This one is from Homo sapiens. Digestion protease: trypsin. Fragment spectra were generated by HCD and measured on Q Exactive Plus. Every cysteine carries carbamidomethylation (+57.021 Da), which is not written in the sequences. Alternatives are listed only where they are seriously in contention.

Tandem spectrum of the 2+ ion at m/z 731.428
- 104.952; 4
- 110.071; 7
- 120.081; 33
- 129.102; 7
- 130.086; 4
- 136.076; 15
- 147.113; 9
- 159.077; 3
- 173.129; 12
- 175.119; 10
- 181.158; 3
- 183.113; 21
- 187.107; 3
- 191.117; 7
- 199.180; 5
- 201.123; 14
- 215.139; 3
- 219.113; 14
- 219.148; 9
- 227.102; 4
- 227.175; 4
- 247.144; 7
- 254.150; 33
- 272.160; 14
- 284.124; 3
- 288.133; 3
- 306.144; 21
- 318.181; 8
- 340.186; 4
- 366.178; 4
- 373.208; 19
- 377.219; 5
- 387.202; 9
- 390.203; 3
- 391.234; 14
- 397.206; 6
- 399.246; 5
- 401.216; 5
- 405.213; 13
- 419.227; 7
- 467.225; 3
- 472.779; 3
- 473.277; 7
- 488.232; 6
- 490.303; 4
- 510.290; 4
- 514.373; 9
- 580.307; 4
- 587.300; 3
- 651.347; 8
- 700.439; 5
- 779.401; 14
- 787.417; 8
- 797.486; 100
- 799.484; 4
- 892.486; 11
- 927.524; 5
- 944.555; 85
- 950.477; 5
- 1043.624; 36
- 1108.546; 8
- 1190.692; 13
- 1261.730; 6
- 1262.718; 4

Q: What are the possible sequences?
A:
#1 LSAFVFPGELLLR (99%)

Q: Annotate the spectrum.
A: 175.119 y1 +R, 514.373 y4 +LLL, 700.439 y6 +GE, 797.486 y7 +P, 399.246 y7^2, 944.555 y8 +F, 472.779 y8^2, 1043.624 y9 +V, 1190.692 y10 +F, 1261.730 y11 +A, 201.123 b2 +LS, 272.160 b3 +A, 419.227 b4 +F, 927.524 y8-NH3, 183.113 b2-H2O, 254.150 b3-H2O, 401.216 b4-H2O, 173.129 a2, 391.234 a4, 159.077 int. SA, 191.117 int. AF-CO, 199.180 int. LL-CO, 219.113 int. AF, 219.148 int. FV-CO, 227.175 int. LL, 247.144 int. FV, 284.124 int. PGE, 288.133 int. SAF-H2O, 306.144 int. SAF, 318.181 int. AFV, 397.206 int. PGEL, 405.213 int. SAFV, 510.290 int. PGELL, 120.081 F immonium

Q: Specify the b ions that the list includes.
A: b2, b3 and b4.